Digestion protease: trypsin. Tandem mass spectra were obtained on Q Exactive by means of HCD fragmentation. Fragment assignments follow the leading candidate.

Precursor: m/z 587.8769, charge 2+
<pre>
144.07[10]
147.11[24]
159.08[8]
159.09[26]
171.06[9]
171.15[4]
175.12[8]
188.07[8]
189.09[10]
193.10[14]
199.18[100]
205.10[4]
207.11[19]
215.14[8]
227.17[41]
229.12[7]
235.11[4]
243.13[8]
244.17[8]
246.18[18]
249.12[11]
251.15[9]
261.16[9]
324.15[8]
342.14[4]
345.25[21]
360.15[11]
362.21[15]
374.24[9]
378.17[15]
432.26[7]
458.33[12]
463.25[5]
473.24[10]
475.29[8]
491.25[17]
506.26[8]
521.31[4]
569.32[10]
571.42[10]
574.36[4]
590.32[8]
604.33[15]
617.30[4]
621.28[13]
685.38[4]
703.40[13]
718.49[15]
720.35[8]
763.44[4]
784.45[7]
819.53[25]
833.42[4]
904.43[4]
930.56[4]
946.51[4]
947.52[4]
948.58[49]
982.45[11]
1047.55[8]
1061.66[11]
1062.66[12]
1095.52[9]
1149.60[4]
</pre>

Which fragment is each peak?
- y1 +K, 147.11
- y2 +V, 246.18
- y3 +V, 345.25
- y4 +I, 458.33
- y5 +L, 571.42
- y6 +F, 718.49
- y7 +T, 819.53
- y8 +E, 948.58
- y9 +L, 1061.66
- b2 +LL, 227.17
- b5 +ETF, 604.33
- y8-H2O, 930.56
- a2, 199.18
- internal LE-CO, 215.14
- internal LE, 243.13
- internal TF, 249.12
- internal FL, 261.16
- internal ETF-H2O, 360.15
- internal TFL, 362.21
- internal FLI, 374.24
- internal ETF, 378.17
- internal TFLI, 475.29
- internal LETF, 491.25
- y9 13C, 1062.66

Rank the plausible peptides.
LLETFLIVVK
Match confidence: firm, 99%

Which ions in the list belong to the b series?
b2 and b5.

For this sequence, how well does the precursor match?
Referenced to the computed m/z of 587.8759, the error is +1.7 ppm.

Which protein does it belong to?
UTP20 small subunit processome component (Utp20, F1LXT3), residues 322 to 331 (shared; other genes: 1).